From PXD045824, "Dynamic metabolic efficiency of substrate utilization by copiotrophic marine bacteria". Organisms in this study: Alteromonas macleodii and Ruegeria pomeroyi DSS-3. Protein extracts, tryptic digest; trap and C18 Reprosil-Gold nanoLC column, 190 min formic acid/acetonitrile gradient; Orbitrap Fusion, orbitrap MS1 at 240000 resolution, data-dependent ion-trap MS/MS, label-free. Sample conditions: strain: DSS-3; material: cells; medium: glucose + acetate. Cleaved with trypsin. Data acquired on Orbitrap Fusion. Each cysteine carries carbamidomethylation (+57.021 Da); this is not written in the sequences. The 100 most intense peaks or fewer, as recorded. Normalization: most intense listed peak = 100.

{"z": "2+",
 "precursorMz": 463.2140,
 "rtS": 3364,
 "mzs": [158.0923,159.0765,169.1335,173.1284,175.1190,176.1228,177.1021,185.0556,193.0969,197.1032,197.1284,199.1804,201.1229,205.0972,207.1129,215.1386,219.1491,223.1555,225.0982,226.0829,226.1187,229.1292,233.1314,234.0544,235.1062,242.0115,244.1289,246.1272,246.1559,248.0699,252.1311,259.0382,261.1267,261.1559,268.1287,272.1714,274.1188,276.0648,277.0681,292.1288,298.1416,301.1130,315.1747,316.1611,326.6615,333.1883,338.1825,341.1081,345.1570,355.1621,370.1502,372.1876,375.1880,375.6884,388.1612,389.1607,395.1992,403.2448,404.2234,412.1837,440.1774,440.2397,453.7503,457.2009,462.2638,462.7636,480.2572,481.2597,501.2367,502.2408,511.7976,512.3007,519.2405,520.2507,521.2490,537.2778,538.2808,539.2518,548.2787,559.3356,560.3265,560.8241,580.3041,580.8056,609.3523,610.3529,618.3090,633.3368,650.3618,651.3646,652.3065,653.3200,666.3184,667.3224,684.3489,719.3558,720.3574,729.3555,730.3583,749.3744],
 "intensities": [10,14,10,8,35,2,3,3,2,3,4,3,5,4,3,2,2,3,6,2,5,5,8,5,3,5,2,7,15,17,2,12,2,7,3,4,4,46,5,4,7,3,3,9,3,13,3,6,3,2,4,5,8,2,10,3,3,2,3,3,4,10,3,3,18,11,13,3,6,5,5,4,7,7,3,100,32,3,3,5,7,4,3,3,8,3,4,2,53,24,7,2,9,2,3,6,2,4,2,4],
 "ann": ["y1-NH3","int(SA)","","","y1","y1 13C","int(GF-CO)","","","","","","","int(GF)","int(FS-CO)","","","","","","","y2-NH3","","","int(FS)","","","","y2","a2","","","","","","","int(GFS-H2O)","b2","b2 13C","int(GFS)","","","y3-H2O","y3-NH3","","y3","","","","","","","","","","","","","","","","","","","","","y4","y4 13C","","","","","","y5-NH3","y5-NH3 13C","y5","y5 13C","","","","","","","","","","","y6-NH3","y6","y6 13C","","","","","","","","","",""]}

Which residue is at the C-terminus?
Arginine, R.

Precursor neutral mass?
924.413 Da, which is the difference m/z − 1.00728 multiplied by 2.

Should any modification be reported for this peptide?
No, none to report.

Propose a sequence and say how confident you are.
DCIGFSAR - 0.99

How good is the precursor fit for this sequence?
By calculation the m/z is 463.2135, which means an error of +1.2 ppm.